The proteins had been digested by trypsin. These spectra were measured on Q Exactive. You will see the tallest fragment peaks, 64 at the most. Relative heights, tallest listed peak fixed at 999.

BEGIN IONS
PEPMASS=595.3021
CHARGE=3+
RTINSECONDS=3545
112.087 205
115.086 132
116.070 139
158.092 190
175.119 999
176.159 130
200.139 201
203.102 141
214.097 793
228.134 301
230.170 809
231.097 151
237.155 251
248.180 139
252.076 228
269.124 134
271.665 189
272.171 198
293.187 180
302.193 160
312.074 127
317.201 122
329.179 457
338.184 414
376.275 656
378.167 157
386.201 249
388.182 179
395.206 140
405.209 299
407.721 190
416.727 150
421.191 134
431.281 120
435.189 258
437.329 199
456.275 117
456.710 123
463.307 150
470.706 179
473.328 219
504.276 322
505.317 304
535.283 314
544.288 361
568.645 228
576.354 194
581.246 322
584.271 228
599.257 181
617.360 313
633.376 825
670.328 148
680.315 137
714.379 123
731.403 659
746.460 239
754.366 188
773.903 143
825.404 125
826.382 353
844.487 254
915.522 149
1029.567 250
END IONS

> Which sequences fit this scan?
[TMT6plex]-SRS[Phospho]DNALNLVTER (firm, 99%)

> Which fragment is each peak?
- 175.119: y1
- 405.209: y3
- 504.276: y4
- 617.360: y5
- 731.403: y6
- 844.487: y7
- 915.522: y8
- 1029.567: y9
- 317.201: b1
- 237.155: b2 2+
- 378.167: b4 2+
- 435.189: b5 2+
- 470.706: b6 2+
- 584.271: b8 2+
- 158.092: y1-NH3
- 388.182: y3-NH3
- 714.379: y6-NH3
- 456.275: b2-NH3
- 271.665: b3-H3PO4 2+
- 329.179: b4-H3PO4 2+
- 386.201: b5-H3PO4 2+
- 535.283: b8-H3PO4 2+
- 112.087: imm(R-NH3)
- 230.170: whole tag

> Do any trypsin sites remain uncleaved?
missed=1; after R2.

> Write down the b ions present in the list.
b1, b2, b4, b5, b6 and b8.